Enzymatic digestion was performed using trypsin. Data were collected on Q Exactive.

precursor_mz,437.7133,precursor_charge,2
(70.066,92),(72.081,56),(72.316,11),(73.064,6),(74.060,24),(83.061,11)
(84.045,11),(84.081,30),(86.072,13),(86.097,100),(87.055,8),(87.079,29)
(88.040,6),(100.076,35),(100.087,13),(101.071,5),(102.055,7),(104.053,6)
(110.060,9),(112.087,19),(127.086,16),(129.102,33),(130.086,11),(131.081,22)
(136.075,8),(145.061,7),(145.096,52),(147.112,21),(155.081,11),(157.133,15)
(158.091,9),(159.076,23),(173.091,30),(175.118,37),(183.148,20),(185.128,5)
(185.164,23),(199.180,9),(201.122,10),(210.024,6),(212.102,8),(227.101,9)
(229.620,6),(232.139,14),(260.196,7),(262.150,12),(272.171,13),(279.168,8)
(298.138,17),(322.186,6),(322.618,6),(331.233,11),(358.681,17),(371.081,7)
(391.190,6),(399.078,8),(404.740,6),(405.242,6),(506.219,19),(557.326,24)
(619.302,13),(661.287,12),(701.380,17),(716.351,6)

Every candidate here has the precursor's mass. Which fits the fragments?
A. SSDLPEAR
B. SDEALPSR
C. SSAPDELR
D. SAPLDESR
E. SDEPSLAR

D: SAPLDESR. Matching b and y ions: 1 for A, 3 for B, 1 for C, 8 for D and 2 for E.

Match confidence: 0.99
Matched peaks: imm P at 70.066, imm E-H2O at 84.045, imm L/I at 86.097, imm D at 88.040, imm E at 102.055, imm R-NH3 at 112.087, a2 at 131.081, y1-NH3 at 158.091, b2 at 159.076, y1 at 175.118, y2 at 262.150, y6++ at 358.681, y3 at 391.190, y4 at 506.219, y5 at 619.302, y6 at 716.351